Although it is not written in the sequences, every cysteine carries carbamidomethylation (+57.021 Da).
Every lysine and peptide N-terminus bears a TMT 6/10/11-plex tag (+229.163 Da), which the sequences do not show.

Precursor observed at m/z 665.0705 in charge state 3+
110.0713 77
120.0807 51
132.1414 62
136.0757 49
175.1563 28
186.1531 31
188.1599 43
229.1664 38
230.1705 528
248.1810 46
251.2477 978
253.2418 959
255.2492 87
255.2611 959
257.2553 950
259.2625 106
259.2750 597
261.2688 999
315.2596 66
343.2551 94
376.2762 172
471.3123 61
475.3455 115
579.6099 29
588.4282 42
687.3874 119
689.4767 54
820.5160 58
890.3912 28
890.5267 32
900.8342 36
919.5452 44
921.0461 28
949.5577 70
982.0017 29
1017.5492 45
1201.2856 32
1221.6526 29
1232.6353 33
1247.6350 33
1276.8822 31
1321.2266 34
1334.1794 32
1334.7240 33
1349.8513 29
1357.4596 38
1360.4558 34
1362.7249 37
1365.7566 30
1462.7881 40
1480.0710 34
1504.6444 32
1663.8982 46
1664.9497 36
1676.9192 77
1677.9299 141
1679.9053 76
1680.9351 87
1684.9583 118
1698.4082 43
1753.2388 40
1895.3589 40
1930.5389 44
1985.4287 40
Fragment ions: y1+ = 376.2762, y2+ = 475.3455, y3+ = 588.4282, y4+ = 689.4767, y5+ = 820.5160, y6+ = 949.5577, b1+ = 343.2551, b2+ = 471.3123, b4+ = 687.3874, a1+ = 315.2596, tag ion = 230.1705
Peptide matches: {"LQTDKEMTIVK": "90%"}
Modified residues: only the fixed ones | Theoretical neutral mass: 1992.1898 Da | Share of listed intensity explained: 15% | Backbone bonds with an ion: 9 of 10 | Order not fixed by the main ion series: T3-D4

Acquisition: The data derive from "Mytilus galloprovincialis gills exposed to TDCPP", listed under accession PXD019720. The biological source of the sample is Mytilus galloprovincialis. Proteins were subjected to digestion with trypsin. Run on LTQ Orbitrap Elite.